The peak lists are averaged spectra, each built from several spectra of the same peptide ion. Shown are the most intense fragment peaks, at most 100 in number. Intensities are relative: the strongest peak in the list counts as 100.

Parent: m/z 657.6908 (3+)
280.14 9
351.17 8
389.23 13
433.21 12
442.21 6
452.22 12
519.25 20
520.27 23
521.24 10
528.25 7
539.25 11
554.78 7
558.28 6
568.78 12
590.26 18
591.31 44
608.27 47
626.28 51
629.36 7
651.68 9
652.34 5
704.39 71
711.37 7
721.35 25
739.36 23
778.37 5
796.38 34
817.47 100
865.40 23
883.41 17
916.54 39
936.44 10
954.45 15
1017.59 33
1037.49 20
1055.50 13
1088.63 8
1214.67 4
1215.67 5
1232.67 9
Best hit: AHAATSSIGSATVIIAMLEK (confidence 99%)
Modifications: none | Calculated mass: 1970.0507 Da | Share of listed intensity explained: 95% | Backbone bonds with an ion: 15 of 19 | Stretches of unproven order: A1-A3, L18-K20
Explained peaks: b3 (280.14) | b4 (351.17) | y3 (389.23) | b10-H2O 2+ (433.21) | b10 2+ (442.21) | b5 (452.22) | b12-H2O 2+ (519.25) | y4 (520.27) | b6-H2O (521.24) | b12 2+ (528.25) | b6 (539.25) | b13-H2O 2+ (568.78) | y5 (591.31) | b7-H2O (608.27) | b7 (626.28) | parent-H2O 3+ (651.68) | y6 (704.39) | a8 (711.37) | b8-H2O (721.35) | b8 (739.36) | b9-H2O (778.37) | b9 (796.38) | y7 (817.47) | b10-H2O (865.40) | b10 (883.41) | y8 (916.54) | b11-H2O (936.44) | b11 (954.45) | y9 (1017.59) | b12-H2O (1037.49) | b12 (1055.50) | y10 (1088.63) | y12-H2O (1214.67) | y12-H2O isotope (1215.67) | y12 (1232.67)

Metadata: Sample: Zea mays. Frag. method: CID.